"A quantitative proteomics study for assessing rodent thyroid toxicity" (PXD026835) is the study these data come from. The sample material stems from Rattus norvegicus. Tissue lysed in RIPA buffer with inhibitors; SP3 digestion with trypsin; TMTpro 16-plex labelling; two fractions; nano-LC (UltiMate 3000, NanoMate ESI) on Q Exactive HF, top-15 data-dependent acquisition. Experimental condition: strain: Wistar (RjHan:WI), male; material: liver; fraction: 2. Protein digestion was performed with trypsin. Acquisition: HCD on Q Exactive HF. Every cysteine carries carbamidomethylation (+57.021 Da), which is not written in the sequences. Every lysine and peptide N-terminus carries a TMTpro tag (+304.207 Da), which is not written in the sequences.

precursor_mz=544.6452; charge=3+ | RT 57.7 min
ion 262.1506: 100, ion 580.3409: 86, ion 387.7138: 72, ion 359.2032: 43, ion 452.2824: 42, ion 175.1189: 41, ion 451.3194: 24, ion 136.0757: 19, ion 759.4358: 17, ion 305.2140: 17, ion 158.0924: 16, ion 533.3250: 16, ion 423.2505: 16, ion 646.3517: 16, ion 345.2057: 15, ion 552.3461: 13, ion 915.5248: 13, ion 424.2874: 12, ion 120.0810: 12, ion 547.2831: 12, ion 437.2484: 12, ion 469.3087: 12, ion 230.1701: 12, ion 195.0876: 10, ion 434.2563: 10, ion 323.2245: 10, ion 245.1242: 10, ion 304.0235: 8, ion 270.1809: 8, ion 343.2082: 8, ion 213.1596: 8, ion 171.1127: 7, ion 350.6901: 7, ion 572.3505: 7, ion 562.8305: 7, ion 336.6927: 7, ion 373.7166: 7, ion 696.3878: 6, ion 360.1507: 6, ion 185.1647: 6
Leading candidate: FQHGVIVAVDSR, 0.99
Modified residues: only the fixed ones
Formula: C67[13C]7H119N19[15N]2O20
Theoretical neutral mass: 1630.9116 Da
Protein's organism: Rattus norvegicus
Measured neutral mass: 1630.914 Da
Identified fragments: 120.0810 (F immonium) | 158.0924 (y1-NH3) | 171.1127 (int. VA) | 175.1189 (y1) | 185.1647 (int. VI-CO) | 195.0876 (int. HG) | 213.1596 (int. VI) | 245.1242 (y2-NH3) | 262.1506 (y2) | 270.1809 (int. GVI) | 305.2140 (whole tag) | 350.6901 (b3-NH3++) | 359.2032 (b3++) | 360.1507 (y3-NH3) | 387.7138 (b4++) | 424.2874 (a1) | 437.2484 (b5++) | 452.2824 (b1) | 547.2831 (y5) | 552.3461 (a2) | 580.3409 (b2) | 646.3517 (y6) | 759.4358 (y7) | 915.5248 (y9)